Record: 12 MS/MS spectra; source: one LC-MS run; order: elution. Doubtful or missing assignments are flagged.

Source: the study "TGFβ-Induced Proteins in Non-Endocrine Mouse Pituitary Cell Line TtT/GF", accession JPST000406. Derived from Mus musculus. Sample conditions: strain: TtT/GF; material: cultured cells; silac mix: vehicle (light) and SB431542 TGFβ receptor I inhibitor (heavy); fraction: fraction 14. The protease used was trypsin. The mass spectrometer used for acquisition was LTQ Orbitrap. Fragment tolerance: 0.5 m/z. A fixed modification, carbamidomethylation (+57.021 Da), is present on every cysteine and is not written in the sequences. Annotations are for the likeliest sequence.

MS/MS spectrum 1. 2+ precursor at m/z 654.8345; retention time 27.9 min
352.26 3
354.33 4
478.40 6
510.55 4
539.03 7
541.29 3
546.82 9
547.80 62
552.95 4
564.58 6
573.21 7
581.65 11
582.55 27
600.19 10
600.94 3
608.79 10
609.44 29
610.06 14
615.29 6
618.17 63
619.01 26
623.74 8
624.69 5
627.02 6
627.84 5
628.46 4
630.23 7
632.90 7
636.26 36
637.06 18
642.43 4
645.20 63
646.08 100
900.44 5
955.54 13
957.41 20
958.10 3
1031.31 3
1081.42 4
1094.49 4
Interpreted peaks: 900.44 [y(7)]; 957.41 [y(8)]; 1094.49 [y(9)]; 547.80 [y(9)^2]; 352.26 [b(3)]; 1031.31 [b(9)]; 646.08 [precursor-H2O^2]
Possible peptides:
  TLHGQETYTPR[Label:13C(6)]	0.98
Mass error: -1.6 ppm | Order taken from the database: T1-L2, Q5-T9, P10-R11

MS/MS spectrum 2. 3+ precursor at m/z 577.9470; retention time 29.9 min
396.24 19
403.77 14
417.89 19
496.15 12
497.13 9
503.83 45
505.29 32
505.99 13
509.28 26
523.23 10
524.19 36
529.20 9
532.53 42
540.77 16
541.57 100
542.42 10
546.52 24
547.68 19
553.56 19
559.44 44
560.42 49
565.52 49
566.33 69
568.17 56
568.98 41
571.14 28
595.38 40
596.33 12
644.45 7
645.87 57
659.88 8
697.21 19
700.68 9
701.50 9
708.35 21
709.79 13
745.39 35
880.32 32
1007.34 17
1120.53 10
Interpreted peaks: 396.24 [y(3)]; 524.19 [y(4)]; 595.38 [y(5)]; 708.35 [y(6)]; 880.32 [y(8)]; 509.28 [y(9)^2]; 565.52 [y(10)^2]; 645.87 [y(11)^2]; 709.79 [y(12)^2]; 745.39 [y(13)^2]; 697.21 [b(6)-H2O]; 417.89 [b(7)-H2O^2]; 503.83 [b(9)-H2O^2]; 560.42 [b(10)-H2O^2]; 659.88 [b(12)-H2O^2]; 596.33 [y(5) iso1]
Possible peptides:
  QNAQCLHGDIAQSQR[Label:13C(6)]	0.99
Mass error: -1.3 ppm | Order taken from the database: Q1-N2, G8-D9, S13-R15

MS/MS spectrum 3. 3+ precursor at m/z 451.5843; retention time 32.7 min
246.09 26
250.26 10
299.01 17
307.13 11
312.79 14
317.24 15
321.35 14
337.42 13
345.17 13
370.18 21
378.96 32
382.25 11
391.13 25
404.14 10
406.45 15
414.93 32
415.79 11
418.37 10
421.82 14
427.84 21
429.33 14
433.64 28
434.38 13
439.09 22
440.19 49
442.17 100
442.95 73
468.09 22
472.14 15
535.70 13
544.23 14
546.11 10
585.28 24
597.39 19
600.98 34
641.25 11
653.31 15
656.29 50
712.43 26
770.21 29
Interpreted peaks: 337.42 [y(3)]; 597.39 [y(5)]; 712.43 [y(6)]; 546.11 [y(9)^2]; 641.25 [b(5)]; 321.35 [b(5)^2]; 378.96 [b(6)^2]; 544.23 [b(9)^2]; 600.98 [b(10)^2]; 382.25 [b(3)-H2O]
Possible peptides:
  K[Label:13C(6)]QHQLDMEALK[Label:13C(6)]	0.98
Mass error: -0.7 ppm | Order taken from the database: K1-Q2, H3-L5, M7-E8

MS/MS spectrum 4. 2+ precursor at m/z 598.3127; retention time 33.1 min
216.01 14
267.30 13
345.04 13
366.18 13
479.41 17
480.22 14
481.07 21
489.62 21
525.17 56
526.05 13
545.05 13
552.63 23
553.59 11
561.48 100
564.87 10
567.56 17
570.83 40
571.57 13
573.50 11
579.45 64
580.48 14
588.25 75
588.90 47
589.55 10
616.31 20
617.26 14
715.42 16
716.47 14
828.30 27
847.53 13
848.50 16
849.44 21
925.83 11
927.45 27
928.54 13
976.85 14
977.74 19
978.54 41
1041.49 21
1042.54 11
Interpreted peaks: no ion series assigned
Possible peptides: no reliable match

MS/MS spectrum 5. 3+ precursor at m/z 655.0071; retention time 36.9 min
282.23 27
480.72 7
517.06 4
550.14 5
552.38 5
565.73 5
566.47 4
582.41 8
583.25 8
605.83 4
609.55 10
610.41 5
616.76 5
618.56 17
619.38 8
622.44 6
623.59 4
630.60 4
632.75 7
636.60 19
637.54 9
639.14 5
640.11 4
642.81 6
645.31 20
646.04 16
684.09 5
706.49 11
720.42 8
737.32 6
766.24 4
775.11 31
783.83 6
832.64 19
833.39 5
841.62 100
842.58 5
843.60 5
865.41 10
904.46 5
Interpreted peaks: 282.23 [y(2)]; 720.42 [y(6)]; 904.46 [y(8)]; 706.49 [y(13)^2]; 775.11 [y(14)^2]; 552.38 [b(5)]; 480.72 [b(9)^2]; 565.73 [b(11)^2]; 841.62 [b(16)^2]; 832.64 [b(16)-H2O^2]
Possible peptides:
  DSLVHSSPHVALSHVDTR[Label:13C(6)]	0.99
Mass error: -1.0 ppm | Order taken from the database: D1-V4, S6-H9, S13-D16, T17-R18

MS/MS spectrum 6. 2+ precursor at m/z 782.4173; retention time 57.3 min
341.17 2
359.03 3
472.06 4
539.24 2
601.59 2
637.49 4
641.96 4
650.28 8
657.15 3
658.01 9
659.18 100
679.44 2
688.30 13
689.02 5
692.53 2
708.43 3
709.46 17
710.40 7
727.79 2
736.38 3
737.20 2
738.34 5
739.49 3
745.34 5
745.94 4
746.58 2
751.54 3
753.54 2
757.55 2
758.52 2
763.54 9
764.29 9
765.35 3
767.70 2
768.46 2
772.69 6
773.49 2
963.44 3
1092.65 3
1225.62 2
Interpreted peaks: 539.24 [y(5)]; 963.44 [y(9)]; 1092.65 [y(10)]; 659.18 [y(12)^2]; 472.06 [b(4)]; 1225.62 [b(11)]; 650.28 [y(12)-H2O^2]
Possible peptides:
  FVPQEMGVHTVSVK[Label:13C(6)]	0.99
Mass error: -1.4 ppm | Order taken from the database: F1-V2, P3-Q4, M6-H9, T10-V11, S12-K14

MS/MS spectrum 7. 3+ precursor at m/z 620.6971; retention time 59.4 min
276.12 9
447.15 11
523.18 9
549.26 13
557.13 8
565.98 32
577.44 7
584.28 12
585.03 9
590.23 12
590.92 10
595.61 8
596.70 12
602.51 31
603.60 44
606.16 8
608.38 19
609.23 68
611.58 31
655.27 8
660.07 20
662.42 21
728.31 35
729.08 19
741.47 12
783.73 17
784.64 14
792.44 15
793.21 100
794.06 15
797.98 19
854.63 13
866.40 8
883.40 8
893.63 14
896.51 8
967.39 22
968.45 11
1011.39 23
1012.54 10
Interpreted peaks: 662.42 [y(6)]; 893.63 [y(8)]; 447.15 [y(8)^2]; 603.60 [y(11)^2]; 660.07 [y(12)^2]; 728.31 [y(13)^2]; 793.21 [y(14)^2]; 276.12 [b(2)]; 655.27 [b(5)]; 896.51 [b(7)]; 967.39 [b(8)]; 797.98 [b(14)^2]; 854.63 [b(15)^2]; 590.92 [b(10)-H2O^2]; 968.45 [b(8) iso1]
Possible peptides:
  FQEHIIQAPK[Label:13C(6)]PVEAIK[Label:13C(6)]	0.99
Mass error: -0.7 ppm | Order taken from the database: F1-Q2, I6-Q7, P9-K10, P11-A14

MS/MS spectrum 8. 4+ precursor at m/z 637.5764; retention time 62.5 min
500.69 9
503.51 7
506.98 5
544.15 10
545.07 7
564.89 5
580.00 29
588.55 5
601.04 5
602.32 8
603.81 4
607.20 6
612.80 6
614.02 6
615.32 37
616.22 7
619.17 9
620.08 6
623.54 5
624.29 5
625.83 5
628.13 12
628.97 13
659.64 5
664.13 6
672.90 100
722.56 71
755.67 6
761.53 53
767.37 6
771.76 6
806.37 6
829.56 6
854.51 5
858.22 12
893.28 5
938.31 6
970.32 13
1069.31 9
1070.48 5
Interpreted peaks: 500.69 [y(9)^2]; 580.00 [y(11)^2]; 615.32 [y(12)^2]; 672.90 [y(13)^2]; 722.56 [y(14)^2]; 829.56 [y(16)^2]; 761.53 [y(23)^3]; 858.22 [y(17)^2 or b(18)^2]
Possible peptides:
  MK[Label:13C(6)]PPAACAGDVVDAASPASTVNHLR[Label:13C(6)]	0.99
Mass error: -0.3 ppm | Order taken from the database: M1-K2, P3-G9, D10-V11, A15-S16, P17-R25

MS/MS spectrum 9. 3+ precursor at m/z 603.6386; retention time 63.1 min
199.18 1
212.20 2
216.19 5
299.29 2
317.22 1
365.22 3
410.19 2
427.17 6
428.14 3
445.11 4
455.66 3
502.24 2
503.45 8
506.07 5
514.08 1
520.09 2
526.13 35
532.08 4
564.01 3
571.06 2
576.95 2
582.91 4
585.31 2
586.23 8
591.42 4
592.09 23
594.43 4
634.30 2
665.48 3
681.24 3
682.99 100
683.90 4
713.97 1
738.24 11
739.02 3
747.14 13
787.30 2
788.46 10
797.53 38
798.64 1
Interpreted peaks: 365.22 [y(3)]; 502.24 [y(4)]; 665.48 [y(5)]; 503.45 [y(8)^2]; 682.99 [y(11)^2]; 747.14 [y(12)^2]; 797.53 [y(13)^2]; 216.19 [b(2)]; 445.11 [b(4)]; 788.46 [y(13)-H2O^2]; 526.13 [y(13)-H2O^3]; 427.17 [b(4)-H2O]; 738.24 [y(12)-H2O^2 or y(12)-NH3^2]
Possible peptides:
  TNTQPFDLQVYHPSR[Label:13C(6)]	0.99
Mass error: -0.5 ppm | Order taken from the database: T1-N2, P5-D7, L8-V10, P13-R15

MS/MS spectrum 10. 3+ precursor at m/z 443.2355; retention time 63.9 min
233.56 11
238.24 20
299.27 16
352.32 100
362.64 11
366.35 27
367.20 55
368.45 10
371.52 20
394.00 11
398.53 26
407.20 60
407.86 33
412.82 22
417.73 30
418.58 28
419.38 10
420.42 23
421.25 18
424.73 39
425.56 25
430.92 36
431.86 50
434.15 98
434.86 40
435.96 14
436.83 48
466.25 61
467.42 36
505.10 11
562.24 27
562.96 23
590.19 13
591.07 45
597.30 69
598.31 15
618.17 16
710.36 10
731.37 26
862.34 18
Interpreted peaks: 238.24 [y(2)]; 367.20 [y(3)]; 466.25 [y(4)]; 597.30 [y(5)]; 299.27 [y(5)^2]; 710.36 [y(6)]; 562.24 [y(9)^2]; 591.07 [y(10)^2]; 505.10 [b(4)]; 618.17 [b(5)]; 731.37 [b(6)]; 366.35 [b(6)^2]; 862.34 [b(7)]; 431.86 [b(7)^2]; 598.31 [y(5) iso1]
Possible peptides:
  FGYHIIMVEGR[Label:13C(6)]	0.99
Mass error: -0.3 ppm | Order taken from the database: Y3-H4, G10-R11

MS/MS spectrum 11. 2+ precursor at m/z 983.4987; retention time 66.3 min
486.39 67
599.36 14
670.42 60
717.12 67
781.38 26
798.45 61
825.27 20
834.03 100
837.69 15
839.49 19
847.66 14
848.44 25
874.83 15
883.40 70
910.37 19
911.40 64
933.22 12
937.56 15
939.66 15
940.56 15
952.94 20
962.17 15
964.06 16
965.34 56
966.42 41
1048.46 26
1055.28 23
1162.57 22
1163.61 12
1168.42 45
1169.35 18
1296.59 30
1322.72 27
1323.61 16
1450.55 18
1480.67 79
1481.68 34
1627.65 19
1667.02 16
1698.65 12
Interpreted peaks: 486.39 [y(4)]; 599.36 [y(5)]; 670.42 [y(6)]; 798.45 [y(7)]; 911.40 [y(8)]; 1048.46 [y(9)]; 1162.57 [y(10)]; 1322.72 [y(11)]; 1450.55 [y(12)]; 834.03 [y(14)^2]; 883.40 [y(15)^2]; 933.22 [y(16)^2]; 1055.28 [b(9)]; 1168.42 [b(10)]; 1296.59 [b(11)]; 1480.67 [b(13)]; 1627.65 [b(14)]; 1698.65 [b(15)]; 781.38 [y(7)-NH3 or y(13)-H2O^2]; 1163.61 [y(10) iso1]; 1169.35 [b(10) iso1]; 1323.61 [y(11) iso1]; 1481.68 [b(13) iso1]
Possible peptides:
  TVVSEQCNHLQAIFASR[Label:13C(6)]	0.99
Mass error: -0.3 ppm | Order taken from the database: S4-E5, S16-R17

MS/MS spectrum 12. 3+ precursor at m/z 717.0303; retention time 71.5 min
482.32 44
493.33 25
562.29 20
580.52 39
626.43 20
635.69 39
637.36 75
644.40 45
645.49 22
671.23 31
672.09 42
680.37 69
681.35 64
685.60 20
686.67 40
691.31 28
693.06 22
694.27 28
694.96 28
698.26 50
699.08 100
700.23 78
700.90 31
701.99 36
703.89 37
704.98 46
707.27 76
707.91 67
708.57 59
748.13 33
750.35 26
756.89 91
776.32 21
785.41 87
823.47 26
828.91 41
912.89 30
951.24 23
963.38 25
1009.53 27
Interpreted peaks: 493.33 [y(5)]; 580.52 [y(6)]; 637.36 [y(7)]; 750.35 [y(8)]; 635.69 [b(12)^2]; 756.89 [b(14)^2]; 785.41 [b(15)^2]; 828.91 [b(16)^2]; 912.89 [b(18)^2]; 963.38 [b(19)^2]; 1009.53 [y(10)-NH3]; 691.31 [b(13)-H2O^2]; 776.32 [b(15)-H2O^2]; 562.29 [b(11)^2 or y(6)-H2O]
Possible peptides:
  SSNAGHQGVWVFEIGSPATAK[Label:13C(6)]	0.90
Mass error: -0.2 ppm | Order taken from the database: S1-F12, P17-A18, A20-K21